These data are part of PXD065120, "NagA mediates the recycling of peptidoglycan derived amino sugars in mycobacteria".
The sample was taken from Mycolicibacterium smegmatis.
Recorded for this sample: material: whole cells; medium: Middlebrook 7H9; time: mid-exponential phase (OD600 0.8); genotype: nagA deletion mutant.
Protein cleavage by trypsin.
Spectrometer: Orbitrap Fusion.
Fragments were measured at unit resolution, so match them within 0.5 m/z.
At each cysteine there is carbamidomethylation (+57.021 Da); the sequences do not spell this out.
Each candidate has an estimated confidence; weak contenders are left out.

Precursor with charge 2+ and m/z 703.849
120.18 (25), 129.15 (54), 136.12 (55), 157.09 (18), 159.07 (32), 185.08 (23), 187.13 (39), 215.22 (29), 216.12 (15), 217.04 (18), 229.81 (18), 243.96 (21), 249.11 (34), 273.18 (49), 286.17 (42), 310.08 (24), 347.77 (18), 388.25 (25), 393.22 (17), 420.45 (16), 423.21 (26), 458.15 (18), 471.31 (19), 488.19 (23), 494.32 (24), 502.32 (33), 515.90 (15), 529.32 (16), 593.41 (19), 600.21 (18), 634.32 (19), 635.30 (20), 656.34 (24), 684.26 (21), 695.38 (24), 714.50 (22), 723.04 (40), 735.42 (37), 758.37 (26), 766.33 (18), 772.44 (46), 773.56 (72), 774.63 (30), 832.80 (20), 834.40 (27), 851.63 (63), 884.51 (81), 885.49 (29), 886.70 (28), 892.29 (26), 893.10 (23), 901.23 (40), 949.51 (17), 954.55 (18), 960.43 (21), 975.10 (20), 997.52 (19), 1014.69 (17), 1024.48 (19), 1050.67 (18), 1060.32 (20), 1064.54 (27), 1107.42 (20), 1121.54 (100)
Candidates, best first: {"DAVGDDVTFVVNR": "99%"}
Formula: C60H95N17O22
Monoisotopic mass: 1405.6838 Da
Explained intensity: 23%
Stretches of unproven order: D1-A2, F9-V10, V11-R13
Annotated peaks: y3 = 388.25, y5 = 634.32, y6 = 735.42, y7 = 834.40, y8 = 949.51, y9 = 1064.54, y10 = 1121.54, b2 = 187.13, b3 = 286.17, b5 = 458.15, y1-H2O = 157.09, a2 = 159.07, imm F = 120.18